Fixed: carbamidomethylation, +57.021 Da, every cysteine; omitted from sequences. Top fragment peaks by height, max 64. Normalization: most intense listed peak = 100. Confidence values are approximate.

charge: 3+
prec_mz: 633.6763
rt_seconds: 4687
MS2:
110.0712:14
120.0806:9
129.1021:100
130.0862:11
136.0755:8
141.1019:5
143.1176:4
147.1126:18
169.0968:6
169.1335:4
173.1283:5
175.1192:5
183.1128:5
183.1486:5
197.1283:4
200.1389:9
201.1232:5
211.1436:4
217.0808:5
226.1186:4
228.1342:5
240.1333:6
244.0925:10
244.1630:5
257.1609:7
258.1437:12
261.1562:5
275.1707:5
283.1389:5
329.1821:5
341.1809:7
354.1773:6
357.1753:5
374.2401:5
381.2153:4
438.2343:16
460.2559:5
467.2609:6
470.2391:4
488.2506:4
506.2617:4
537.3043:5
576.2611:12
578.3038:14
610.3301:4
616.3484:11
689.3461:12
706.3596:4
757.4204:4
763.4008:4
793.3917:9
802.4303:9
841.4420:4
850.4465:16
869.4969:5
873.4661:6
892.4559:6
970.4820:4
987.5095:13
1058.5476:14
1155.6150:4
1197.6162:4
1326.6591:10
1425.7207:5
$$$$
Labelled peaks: y1 +K (147.1126), y2 +Q (275.1707), y3 +V (374.2401), y13^2+ (757.4204), y15^2+ +GE (850.4465), b2 +AK (200.1389), b3 +G (257.1609), b14^2+ (763.4008), y1-18 (129.1021), y1-17 (130.0862), y2-17 (258.1437), y15-18^2+ (841.4420), b2-17 (183.1128), b3-17 (240.1333), b3-18^2+ (120.0806), int(GEG) (244.0925), int(EVQ) (357.1753)
Putative peptide: AKGEGIEVLDRDIEVQK
Reliability: high, 90%
PTMs: none
Molecular formula: C81H139N23O29
Bond coverage: 6 of 16
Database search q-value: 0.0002
Measured neutral mass: 1898.007 Da
Stretches of unproven order: A1-K2, G5-E14

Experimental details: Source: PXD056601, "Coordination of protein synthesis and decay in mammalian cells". Sample species: Mus musculus. Peptides were produced with trypsin as the protease. Tandem mass spectra were obtained on Orbitrap Exploris 480 by means of HCD fragmentation.